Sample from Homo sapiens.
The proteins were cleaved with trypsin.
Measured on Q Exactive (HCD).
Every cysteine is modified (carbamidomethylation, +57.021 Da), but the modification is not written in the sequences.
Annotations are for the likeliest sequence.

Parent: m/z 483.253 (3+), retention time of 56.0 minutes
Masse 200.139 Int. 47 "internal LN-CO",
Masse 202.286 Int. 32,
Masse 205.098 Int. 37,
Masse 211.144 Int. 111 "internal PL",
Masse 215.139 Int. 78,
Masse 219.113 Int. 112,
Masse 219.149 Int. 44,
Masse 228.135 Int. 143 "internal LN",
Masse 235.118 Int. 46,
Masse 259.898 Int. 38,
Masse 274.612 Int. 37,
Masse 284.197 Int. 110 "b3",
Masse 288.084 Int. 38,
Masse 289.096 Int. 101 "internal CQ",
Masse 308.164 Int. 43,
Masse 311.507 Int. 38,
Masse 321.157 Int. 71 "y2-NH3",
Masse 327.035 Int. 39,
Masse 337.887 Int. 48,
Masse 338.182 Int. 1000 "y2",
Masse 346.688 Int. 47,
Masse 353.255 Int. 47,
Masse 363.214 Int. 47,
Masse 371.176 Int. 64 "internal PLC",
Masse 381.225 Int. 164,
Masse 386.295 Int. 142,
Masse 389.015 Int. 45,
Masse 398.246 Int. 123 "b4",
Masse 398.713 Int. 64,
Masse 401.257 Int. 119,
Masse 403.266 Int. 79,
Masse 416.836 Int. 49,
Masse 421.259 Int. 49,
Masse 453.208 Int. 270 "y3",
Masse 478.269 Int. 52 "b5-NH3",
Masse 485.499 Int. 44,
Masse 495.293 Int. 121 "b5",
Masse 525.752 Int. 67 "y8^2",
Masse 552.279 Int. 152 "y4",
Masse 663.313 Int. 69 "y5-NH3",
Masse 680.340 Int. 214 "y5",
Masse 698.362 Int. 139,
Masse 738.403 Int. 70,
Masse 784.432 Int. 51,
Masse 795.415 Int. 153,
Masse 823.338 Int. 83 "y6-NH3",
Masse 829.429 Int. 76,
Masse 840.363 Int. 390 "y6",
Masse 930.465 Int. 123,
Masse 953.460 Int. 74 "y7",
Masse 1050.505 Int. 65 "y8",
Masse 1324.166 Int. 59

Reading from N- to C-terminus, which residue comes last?
Arginine, i.e. R.

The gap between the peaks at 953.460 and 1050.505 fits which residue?
The gap is 97.045, which matches proline (P), residue mass 97.053.

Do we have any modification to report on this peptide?
None.

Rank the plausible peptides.
AVLNPLCQVDYR
P(correct): 99%

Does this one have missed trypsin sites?
Missed cleavages: none.

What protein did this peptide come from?
Protein transport protein Sec23A (SEC23A, Q15436), residues 68 to 79 (shared; other genes: 1).

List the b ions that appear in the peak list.
b3, b4 and b5.

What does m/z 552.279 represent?
The annotation at m/z 552.279 is y4, which stands for the last 4 residues (VDYR), charge 1+.